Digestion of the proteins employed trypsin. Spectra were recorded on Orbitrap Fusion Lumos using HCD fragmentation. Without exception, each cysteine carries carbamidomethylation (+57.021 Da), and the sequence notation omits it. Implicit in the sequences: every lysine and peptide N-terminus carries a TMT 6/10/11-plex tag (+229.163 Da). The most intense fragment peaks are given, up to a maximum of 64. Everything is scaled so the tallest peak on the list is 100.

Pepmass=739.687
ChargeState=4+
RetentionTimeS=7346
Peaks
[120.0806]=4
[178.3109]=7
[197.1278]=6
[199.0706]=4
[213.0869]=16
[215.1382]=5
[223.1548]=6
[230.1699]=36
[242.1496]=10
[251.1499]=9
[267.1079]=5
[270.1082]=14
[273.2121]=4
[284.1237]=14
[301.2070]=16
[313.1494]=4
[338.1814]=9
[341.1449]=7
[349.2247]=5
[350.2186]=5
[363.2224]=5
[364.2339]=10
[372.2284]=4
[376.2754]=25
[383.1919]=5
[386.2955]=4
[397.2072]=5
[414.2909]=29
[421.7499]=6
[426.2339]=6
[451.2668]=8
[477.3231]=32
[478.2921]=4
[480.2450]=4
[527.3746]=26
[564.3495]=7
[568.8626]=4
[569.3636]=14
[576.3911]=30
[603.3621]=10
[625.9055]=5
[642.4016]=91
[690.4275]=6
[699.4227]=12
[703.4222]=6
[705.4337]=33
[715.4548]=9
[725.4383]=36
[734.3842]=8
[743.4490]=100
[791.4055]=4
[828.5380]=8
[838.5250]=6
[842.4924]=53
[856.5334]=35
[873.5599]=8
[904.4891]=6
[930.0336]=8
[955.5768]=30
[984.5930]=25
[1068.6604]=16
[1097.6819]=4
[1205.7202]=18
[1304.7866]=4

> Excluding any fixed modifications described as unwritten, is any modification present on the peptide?
No.

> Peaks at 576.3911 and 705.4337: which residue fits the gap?
The residue mass of glutamate (E) is 129.0426, which matches the gap of 129.0426.

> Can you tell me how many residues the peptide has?
23 residues long.

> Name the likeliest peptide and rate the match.
ALLDTLQLGPDALTVHLIHEVTK
How sure: near certain

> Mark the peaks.
| m/z | ion |
|---|---|
| 376.28 | y1 +K |
| 477.32 | y2 +T |
| 576.39 | y3 +V |
| 705.43 | y4 +E |
| 842.49 | y5 +H |
| 421.75 | y5++ |
| 955.58 | y6 +I |
| 478.29 | y6++ |
| 1068.66 | y7 +L |
| 1205.72 | y8 +H |
| 603.36 | y8++ |
| 1304.79 | y9 +V |
| 703.42 | y10++ +T |
| 930.03 | y15++ |
| 301.21 | b1 +A |
| 414.29 | b2 +L |
| 527.37 | b3 +L |
| 642.40 | b4 +D |
| 743.45 | b5 +T |
| 856.53 | b6 +L |
| 984.59 | b7 +Q |
| 1097.68 | b8 +L |
| 725.44 | b5-H2O |
| 838.53 | b6-H2O |
| 273.21 | a1 |
| 386.30 | a2 |
| 715.45 | a5 |
| 828.54 | a6 |
| 197.13 | int. TL-H2O |
| 213.09 | int. PD |
| 215.14 | int. TL |
| 223.15 | int. HL-CO |
| 242.15 | int. LQ |
| 251.15 | int. HL |
| 267.11 | int. HE |
| 270.11 | int. GPD |
| 284.12 | int. PDA |
| 338.18 | int. TVH |
| 341.14 | int. GPDA |
| 350.22 | int. VHL |
| 364.23 | int. HLI |
| 383.19 | int. LGPD |
| 397.21 | int. PDAL |
| 451.27 | int. LTVH |
| 230.17 | tag ion |

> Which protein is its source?
Neutral alpha-glucosidase AB (Ganab, Q8BHN3), residues 62 to 84.

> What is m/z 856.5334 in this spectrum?
m/z 856.5334 represents b6, namely the first 6 residues (ALLDTL), charge 1+.